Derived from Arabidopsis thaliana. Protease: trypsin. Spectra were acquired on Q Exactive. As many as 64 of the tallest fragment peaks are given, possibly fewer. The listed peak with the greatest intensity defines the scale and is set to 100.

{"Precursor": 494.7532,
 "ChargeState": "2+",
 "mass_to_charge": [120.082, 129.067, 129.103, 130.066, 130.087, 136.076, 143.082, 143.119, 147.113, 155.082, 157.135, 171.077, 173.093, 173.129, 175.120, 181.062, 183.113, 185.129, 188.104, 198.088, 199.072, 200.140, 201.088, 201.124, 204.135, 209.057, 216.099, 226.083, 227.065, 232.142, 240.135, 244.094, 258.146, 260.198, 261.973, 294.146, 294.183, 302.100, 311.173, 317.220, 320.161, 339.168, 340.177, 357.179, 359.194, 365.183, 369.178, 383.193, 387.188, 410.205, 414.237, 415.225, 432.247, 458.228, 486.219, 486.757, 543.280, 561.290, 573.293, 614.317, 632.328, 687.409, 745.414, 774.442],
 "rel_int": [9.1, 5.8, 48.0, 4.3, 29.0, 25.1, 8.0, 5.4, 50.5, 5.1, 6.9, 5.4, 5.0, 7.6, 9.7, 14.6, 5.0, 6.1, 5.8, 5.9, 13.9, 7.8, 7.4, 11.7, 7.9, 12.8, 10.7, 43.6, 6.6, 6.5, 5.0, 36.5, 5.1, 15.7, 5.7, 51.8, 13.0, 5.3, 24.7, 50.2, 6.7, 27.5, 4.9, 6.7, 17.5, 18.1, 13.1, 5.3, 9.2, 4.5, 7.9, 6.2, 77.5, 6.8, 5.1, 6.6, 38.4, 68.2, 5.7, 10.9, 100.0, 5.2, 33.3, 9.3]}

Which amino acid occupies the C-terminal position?
Lysine, symbol K.

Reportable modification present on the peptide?
Yes. Modification list: deamidation on N6.

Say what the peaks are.
147.113 is y1 | 260.198 is y2 | 317.220 is y3 | 432.247 is y4 | 561.290 is y5 | 632.328 is y6 | 745.414 is y7 | 244.094 is b2 | 357.179 is b3 | 129.103 is y1-H2O | 130.087 is y1-NH3 | 414.237 is y4-H2O | 415.225 is y4-NH3 | 543.280 is y5-H2O | 614.317 is y6-H2O | 226.083 is b2-H2O | 227.065 is b2-NH3 | 339.168 is b3-H2O | 410.205 is b4-H2O | 216.099 is a2 | 157.135 is int LA-CO | 173.093 is int AE-CO | 185.129 is int LA | 201.088 is int AE | 302.100 is int EN(deam)G

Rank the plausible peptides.
ENLAEN(deam)GIK, 99%

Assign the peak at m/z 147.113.
The annotation at m/z 147.113 is y1, which stands for the last residue (K), charge 1+.

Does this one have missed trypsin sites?
The peptide contains none.

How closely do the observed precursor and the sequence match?
Error +4.6 ppm vs. calculated m/z 494.7509.

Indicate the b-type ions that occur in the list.
b2 and b3.